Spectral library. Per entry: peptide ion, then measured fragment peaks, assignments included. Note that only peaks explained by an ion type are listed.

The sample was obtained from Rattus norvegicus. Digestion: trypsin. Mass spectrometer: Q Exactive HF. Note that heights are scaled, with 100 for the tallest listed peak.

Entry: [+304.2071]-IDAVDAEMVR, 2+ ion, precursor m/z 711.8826
```text
158.092 Th / 2.4 <y1-NH3>
175.119 Th / 17.3 <y1>
257.161 Th / 3.8 <y2-NH3>
274.187 Th / 1.7 <y2>
305.214 Th / 4.8 <cleaved tag>
316.114 Th / 1.7 <int(DAE)>
388.201 Th / 3.0 <y3-NH3>
390.303 Th / 4.1 <a1>
405.228 Th / 10.1 <y3>
418.298 Th / 6.4 <b1>
533.325 Th / 9.9 <b2>
604.362 Th / 6.4 <b3>
605.307 Th / 51.2 <y5>
703.308 Th / 2.1 <y6-NH3>
703.431 Th / 5.6 <b4>
720.334 Th / 4.0 <y6>
818.457 Th / 18.1 <b5>
819.402 Th / 2.1 <y7>
889.494 Th / 5.2 <b6>
890.439 Th / 38.1 <y8>
988.438 Th / 2.0 <y9-NH3>
1005.467 Th / 13.5 <y9>
1018.537 Th / 13.7 <b7>
1149.577 Th / 4.5 <b8>
1422.758 Th / 100.0 <prec>
```
Confidence: 99%

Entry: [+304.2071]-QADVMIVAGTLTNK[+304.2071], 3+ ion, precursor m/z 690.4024
```text
305.215 Th / 9.1 <cleaved tag>
433.273 Th / 3.3 <b1>
451.320 Th / 15.3 <y1>
565.364 Th / 16.7 <y2>
619.338 Th / 20.5 <b3>
666.411 Th / 33.5 <y3>
718.406 Th / 59.9 <b4>
779.495 Th / 7.9 <y4>
821.452 Th / 2.3 <a5>
849.446 Th / 100.0 <b5>
880.544 Th / 3.1 <y5>
919.554 Th / 3.4 <y6-H2O>
934.537 Th / 2.7 <a6>
937.565 Th / 10.2 <y6>
962.531 Th / 49.3 <b6>
990.588 Th / 4.8 <y7-H2O>
1008.602 Th / 5.9 <y7>
1061.600 Th / 14.9 <b7>
1132.638 Th / 3.9 <b8>
```
Confidence: 99%

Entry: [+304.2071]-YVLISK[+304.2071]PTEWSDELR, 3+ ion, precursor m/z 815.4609
```text
159.092 Th / 17.9 <imm(W)>
175.119 Th / 33.2 <y1>
288.203 Th / 32.4 <y2>
305.214 Th / 24.0 <cleaved tag>
417.246 Th / 31.3 <y3>
440.283 Th / 16.5 <a1>
468.278 Th / 36.4 <b1>
567.346 Th / 29.0 <b2>
680.431 Th / 37.6 <b3>
793.515 Th / 26.3 <b4>
805.384 Th / 28.2 <y6>
1132.527 Th / 100.0 <y9>
1312.848 Th / 38.5 <b6>
1639.990 Th / 14.6 <b9>
1651.862 Th / 44.1 <y11>
1764.948 Th / 26.7 <y12>
1878.030 Th / 29.0 <y13>
1977.107 Th / 22.6 <y14>
2028.130 Th / 15.2 <b12>
```
Confidence: 99%